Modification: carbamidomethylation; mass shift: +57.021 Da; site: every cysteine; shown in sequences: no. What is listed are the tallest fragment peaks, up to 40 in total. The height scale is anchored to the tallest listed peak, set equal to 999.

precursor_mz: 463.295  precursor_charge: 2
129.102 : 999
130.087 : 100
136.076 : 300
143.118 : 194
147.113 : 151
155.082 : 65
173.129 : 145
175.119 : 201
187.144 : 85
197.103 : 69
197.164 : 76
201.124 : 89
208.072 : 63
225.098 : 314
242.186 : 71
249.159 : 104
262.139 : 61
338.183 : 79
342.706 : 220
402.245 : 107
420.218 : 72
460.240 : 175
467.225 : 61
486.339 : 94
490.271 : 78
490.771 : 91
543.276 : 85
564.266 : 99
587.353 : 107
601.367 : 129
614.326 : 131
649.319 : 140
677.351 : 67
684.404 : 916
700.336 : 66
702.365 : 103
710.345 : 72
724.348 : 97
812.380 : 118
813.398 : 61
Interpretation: KIPGEIIR
Match confidence: 0.90
PTMs: none; Intensity explained: 24%; Observed mass: 924.575 Da; Residues the ladder does not order: K1-I2, G4-I7
Peak assignments: 175.119 is y1, 242.186 is b2, 342.706 is y6(2+), 587.353 is y5, 684.404 is y6

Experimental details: Conditions of this sample: organism: Metallosphaera javensis; material: whole cells; treatment: none (host monoculture). Proteins were subjected to digestion with trypsin. MS/MS on Orbitrap Exploris 480, fragmentation by HCD.